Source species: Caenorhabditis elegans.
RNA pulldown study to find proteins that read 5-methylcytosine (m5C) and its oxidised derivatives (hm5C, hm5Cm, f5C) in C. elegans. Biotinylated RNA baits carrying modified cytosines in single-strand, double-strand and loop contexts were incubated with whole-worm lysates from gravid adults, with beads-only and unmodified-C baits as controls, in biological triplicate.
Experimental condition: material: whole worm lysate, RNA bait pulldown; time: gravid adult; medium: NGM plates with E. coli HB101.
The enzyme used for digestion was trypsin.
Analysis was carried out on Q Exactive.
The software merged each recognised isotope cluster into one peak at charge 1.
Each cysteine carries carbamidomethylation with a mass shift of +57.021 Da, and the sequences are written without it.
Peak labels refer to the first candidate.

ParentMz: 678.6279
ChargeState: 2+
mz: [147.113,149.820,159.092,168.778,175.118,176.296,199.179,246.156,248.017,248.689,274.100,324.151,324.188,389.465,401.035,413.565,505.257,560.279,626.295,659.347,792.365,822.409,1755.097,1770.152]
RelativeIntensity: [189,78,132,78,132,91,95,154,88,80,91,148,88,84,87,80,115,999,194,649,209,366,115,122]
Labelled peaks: no assignments
Rank 1: no reliable match